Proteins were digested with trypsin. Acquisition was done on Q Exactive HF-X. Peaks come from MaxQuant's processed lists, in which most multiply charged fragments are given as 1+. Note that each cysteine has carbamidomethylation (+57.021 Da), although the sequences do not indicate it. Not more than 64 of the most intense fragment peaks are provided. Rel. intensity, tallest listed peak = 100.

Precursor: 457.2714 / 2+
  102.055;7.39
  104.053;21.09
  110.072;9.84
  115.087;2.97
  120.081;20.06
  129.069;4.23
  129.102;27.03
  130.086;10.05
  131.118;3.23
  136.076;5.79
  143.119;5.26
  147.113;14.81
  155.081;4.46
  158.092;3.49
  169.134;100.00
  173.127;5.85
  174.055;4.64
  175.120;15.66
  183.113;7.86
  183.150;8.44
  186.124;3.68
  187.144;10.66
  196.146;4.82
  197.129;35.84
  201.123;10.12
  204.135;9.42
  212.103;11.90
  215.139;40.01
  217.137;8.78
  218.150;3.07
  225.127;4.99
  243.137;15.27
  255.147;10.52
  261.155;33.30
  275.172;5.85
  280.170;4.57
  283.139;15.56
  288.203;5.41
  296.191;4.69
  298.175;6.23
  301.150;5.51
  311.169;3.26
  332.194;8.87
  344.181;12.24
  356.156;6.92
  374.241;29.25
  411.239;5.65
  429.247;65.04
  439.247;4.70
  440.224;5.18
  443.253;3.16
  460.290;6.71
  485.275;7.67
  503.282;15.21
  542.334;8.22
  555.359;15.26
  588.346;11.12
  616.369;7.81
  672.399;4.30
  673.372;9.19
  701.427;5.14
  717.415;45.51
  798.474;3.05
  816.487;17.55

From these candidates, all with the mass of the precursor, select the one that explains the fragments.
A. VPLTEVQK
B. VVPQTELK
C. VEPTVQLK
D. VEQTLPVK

Answer: A

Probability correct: 0.90
Could also be: VPTLEVQK [0.05]
Identified fragments for the first candidate:
| m/z | ion |
|---|---|
| 102.055 | Imm-E |
| 129.102 | y1-H2O |
| 130.086 | y1-NH3 |
| 147.113 | y1 |
| 169.134 | a2 |
| 197.129 | b2 |
| 243.137 | y4-H2O^2+ |
| 275.172 | y2 |
| 344.181 | int. LTE |
| 374.241 | y3 |
| 443.253 | int. LTEV |
| 485.275 | y4-H2O |
| 503.282 | y4 |
| 717.415 | y6 |